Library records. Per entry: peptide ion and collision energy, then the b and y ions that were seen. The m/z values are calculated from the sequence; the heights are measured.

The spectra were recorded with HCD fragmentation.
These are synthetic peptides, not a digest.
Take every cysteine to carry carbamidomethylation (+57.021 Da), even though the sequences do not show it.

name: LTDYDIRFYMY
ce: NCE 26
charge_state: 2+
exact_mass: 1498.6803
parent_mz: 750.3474
mz: [182.081,215.139,313.122,330.166,439.224,476.185,493.229,512.759,585.768,594.290,608.256,623.253,659.810,693.805,721.340,779.354,877.441,892.439,1007.466,1024.510,1170.529,1187.573,1285.556,1318.614,1386.604]
intensity: [47,52,58,25,3,4,5,9,3,22,15,3,16,3,4,34,20,35,48,25,35,78,100,34,27]
assignment: ["y1+","b2+","y2+","b3+","b7++","y3+","b4+","b8++","y8++","b9++","b5+","y4+","b10++","y10++","b6+","y5+","b7+","y6+","y7+","b8+","y8+","b9+","y9+","b10+","y10+"]

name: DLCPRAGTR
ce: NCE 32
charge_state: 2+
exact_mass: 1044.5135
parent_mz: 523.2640
mz: [175.119,229.118,329.193,333.188,357.174,389.149,404.225,409.208,465.751,642.303,657.379,770.361,871.409]
intensity: [11,5,7,2,1,4,4,5,100,2,2,1,4]
assignment: ["y1+","b2+","y6++","y3+","b6++","b3+","y4+","y7++","y8++","b5+","y6+","b7+","b8+"]

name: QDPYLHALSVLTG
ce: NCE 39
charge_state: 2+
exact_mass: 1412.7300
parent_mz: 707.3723
mz: [177.087,244.093,513.256,754.352,825.389,1025.505]
intensity: [100,39,19,19,16,19]
assignment: ["y2+","b2+","b9++","b6+","b7+","b9+"]

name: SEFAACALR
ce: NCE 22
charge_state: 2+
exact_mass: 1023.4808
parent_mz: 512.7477
mz: [175.119,217.082,288.203,295.658,359.240,364.150,404.710,435.187,469.232,506.225,519.271,590.308,661.345,737.292,808.413]
intensity: [6,65,3,3,7,31,65,13,1,5,26,58,59,3,100]
assignment: ["y1+","b2+","y2+","y5++","y3+","b3+","y7++","b4+","y8++","b5+","y4+","y5+","y6+","b7+","y7+"]

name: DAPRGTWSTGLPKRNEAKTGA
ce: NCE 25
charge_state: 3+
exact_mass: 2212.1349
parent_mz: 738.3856
mz: [147.076,187.071,248.124,376.219,440.225,447.256,497.247,536.299,621.352,684.357,715.392,762.408,819.429,883.950,887.466,919.469,983.516,1029.475,1071.591,1142.559]
intensity: [12,7,58,27,7,28,7,66,10,26,25,10,8,55,10,46,100,38,47,19]
assignment: ["y2+","b2+","y3+","y4+","b4+","y5+","b5+","y10++","y12++","b13++","y14++","b14++","b15++","b16++","y17++","b17++","b18++","b10+","y10+","b11+"]

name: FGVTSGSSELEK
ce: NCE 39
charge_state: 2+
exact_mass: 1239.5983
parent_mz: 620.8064
mz: [147.113,205.097,276.155,304.166,389.239,405.213,518.282,605.314,692.346,749.368,836.400,937.447,1036.516,1093.537]
intensity: [24,100,22,10,36,5,12,15,12,35,47,46,3,10]
assignment: ["y1+","b2+","y2+","b3+","y3+","b4+","y4+","y5+","y6+","y7+","y8+","y9+","y10+","y11+"]

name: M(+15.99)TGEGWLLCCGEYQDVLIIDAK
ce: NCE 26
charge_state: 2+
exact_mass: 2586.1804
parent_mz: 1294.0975
mz: [218.150,249.090,333.177,446.261,559.345,672.429,678.255,791.339,904.423,1014.583,1170.056,1177.646,1306.689,1363.710,1523.741,1683.772,1796.856,1909.940]
intensity: [36,17,61,87,42,42,18,44,41,13,15,20,11,43,46,100,69,19]
assignment: ["y2+","b2+","y3+","y4+","y5+","y6+","b6+","b7+","b8+","y9+","y20++","y10+","y11+","y12+","y13+","y14+","y15+","y16+"]

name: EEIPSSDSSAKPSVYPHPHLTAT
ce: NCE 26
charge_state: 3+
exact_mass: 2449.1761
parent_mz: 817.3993
mz: [259.092,372.177,405.234,437.233,518.764,639.346,660.341,724.388,837.896,846.939,873.458,904.452,947.968,991.484,1036.521,1040.011,1096.553,1319.674]
intensity: [41,8,1,1,1,5,3,1,2,4,6,3,5,10,3,100,6,10]
assignment: ["b2+","b3+","y4+","y8++","y9++","y6+","y12++","y13++","b16++","y16++","y8+","y17++","y18++","y19++","y9+","y20++","y21++","y12+"]

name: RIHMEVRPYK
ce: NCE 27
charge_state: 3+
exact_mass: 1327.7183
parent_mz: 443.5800
mz: [147.113,204.129,269.650,270.192,310.176,331.703,334.171,383.705,396.224,407.251,461.744,461.756,510.282,530.274,538.292,563.330,586.816,591.814,662.398,667.334,766.403,791.441,922.482,1059.540]
intensity: [20,27,9,10,3,48,31,2,3,100,52,52,8,10,6,8,3,68,30,28,1,37,15,1]
assignment: ["y1+","b3++","b4++","b2+","y2+","y5++","b5++","b6++","y6++","b3+","y7++","b7++","b8++","y8++","b4+","y4+","y9++","b9++","y5+","b5+","b6+","y6+","y7+","y8+"]

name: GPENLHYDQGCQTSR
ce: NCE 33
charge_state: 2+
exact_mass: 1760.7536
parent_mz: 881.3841
mz: [155.081,175.119,262.151,284.124,363.199,398.167,491.257,511.251,626.262,648.310,651.288,682.804,708.309,739.826,804.347,811.373,836.368,852.873,926.400,951.395,1054.459,1114.458,1251.517,1364.601,1478.644,1607.687]
intensity: [12,9,5,8,6,15,4,17,47,39,3,9,25,19,6,18,59,13,15,53,6,100,85,13,6,5]
assignment: ["b2+","y1+","y2+","b3+","y3+","b4+","y4+","b5+","y10++","b6+","y5+","y11++","y6+","y12++","y13++","b7+","y7+","y14++","b8+","y8+","b9+","y9+","y10+","y11+","y12+","y13+"]

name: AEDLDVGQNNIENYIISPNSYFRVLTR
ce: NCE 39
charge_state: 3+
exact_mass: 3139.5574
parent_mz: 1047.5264
mz: [175.119,201.087,276.167,316.114,389.251,429.198,488.319,521.296,544.225,578.317,626.844,643.293,670.359,726.902,783.444,864.975,921.997,986.518,1043.060,1100.081,1157.103,1249.643,1252.680,1299.177,1339.712,1356.691]
intensity: [59,56,7,100,5,7,6,4,19,4,21,4,30,16,13,14,31,19,10,7,9,39,9,9,8,5]
assignment: ["y1+","b2+","y2+","b3+","y3+","b4+","y4+","y8++","b5+","y9++","y10++","b6+","y11++","y12++","y13++","y14++","y15++","y16++","y17++","y18++","y19++","y21++","y10+","y22++","y11+","y23++"]

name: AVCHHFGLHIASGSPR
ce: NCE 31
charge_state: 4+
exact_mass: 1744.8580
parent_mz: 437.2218
mz: [136.589,171.113,175.119,252.132,272.172,331.143,353.836,359.204,405.179,412.722,416.225,426.895,461.721,468.202,472.581,497.775,503.257,525.925,530.251,558.948,571.309,574.294,605.261,639.839,687.378,708.368,752.330,809.351,824.437,922.435,994.543,1141.611]
intensity: [1,6,5,1,6,1,2,3,3,8,14,1,4,1,4,3,69,11,20,3,11,100,3,16,28,3,17,4,5,17,5,3]
assignment: ["y2++","b2+","y1+","y5++","y2+","b3+","b9+++","y3+","b7++","y8++","y4+","y12+++","b8++","b4+","y13+++","y10++","y5+","y14+++","b9++","y15+++","y11++","y6+","b5+","y12++","y7+","y13++","b6+","b7+","y8+","b8+","y10+","y11+"]

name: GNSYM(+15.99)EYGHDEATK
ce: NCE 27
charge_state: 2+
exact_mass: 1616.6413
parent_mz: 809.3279
mz: [147.113,172.072,248.160,259.104,319.198,422.167,448.240,563.267,569.202,598.748,680.280,698.245,700.326,723.796,736.275,757.348,780.817,861.308,920.411,1049.453,1055.389,1170.416,1196.489,1299.458,1359.552,1370.495,1446.584,1471.543]
intensity: [28,17,32,35,32,8,33,34,7,38,55,8,23,94,7,100,13,7,76,61,10,15,57,15,17,19,7,14]
assignment: ["y1+","b2+","y2+","b3+","y3+","b4+","y4+","y5+","b5+","y10++","y11++","b6+","y6+","y12++","b13++","y7+","y13++","b7+","y8+","y9+","b9+","b10+","y10+","b11+","y11+","b12+","y12+","b13+"]